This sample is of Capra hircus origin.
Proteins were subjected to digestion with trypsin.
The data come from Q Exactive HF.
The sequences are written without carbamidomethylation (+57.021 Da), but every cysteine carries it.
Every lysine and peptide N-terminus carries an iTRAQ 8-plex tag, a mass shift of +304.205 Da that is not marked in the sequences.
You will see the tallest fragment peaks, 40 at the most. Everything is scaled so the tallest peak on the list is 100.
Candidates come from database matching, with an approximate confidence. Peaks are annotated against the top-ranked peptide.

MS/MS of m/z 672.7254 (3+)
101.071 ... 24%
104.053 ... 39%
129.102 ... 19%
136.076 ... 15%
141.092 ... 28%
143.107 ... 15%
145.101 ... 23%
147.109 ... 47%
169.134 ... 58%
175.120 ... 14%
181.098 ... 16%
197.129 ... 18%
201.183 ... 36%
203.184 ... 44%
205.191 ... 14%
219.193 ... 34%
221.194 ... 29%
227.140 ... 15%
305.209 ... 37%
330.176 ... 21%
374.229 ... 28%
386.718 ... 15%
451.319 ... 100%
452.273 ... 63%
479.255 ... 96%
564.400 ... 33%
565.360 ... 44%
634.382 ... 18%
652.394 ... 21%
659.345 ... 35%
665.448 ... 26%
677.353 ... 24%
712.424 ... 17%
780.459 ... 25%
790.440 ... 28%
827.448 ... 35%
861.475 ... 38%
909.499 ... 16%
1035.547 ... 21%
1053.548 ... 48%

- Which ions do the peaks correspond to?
  451.319 y1, 452.273 b1, 1053.548 b7, 565.360 b2, 564.400 y2, 665.448 y3, 780.459 b4, 101.071 imm Q, 652.394 b3, 1035.547 b7-H2O, 634.382 b3-H2O, 909.499 b5

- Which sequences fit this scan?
  FLSQESGVAQTLK
Confidence in the match: confident, 99%

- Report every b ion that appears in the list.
  b1, b2, b3, b4, b5 and b7.

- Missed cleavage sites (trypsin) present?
  There are none.